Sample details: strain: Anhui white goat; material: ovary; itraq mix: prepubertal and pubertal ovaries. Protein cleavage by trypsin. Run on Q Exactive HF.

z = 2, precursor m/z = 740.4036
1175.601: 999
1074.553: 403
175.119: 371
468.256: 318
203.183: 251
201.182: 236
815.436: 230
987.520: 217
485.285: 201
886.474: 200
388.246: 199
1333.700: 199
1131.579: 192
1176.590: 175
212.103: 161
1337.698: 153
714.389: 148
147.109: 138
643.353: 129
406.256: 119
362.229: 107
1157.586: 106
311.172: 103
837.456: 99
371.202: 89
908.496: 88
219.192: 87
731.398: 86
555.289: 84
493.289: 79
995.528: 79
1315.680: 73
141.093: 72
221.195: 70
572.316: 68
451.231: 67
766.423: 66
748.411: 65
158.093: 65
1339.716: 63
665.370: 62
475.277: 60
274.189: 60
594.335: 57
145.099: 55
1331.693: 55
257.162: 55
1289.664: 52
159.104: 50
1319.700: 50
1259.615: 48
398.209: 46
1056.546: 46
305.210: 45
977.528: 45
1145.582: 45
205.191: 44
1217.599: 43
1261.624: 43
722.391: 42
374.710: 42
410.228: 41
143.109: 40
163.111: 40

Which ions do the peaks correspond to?
ion	m/z
y11	1074.553
y1	175.119
y4-NH3	468.256
y8	815.436
y10	987.520
y4	485.285
y9	886.474
internal PN	212.103
y7	714.389
y6	643.353
b1	406.256
internal PNV	311.172
b6	837.456
y3-NH3	371.202
b7	908.496
prec-H2O^2	731.398
y5-NH3	555.289
b2	493.289
b8	995.528
y5	572.316
b5	766.423
b5-H2O	748.411
y1-NH3	158.093
b4	665.370
b2-H2O	475.277
y2	274.189
b3	594.335
y2-NH3	257.162
y11-H2O	1056.546
whole tag	305.210
b8-H2O	977.528

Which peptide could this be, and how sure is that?
(itraq8)-TSTATAASPNVR [firm]

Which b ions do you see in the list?
b1, b2, b3, b4, b5, b6, b7 and b8.

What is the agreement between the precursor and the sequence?
m/z (calc) = 740.4071; error = -4.7 ppm.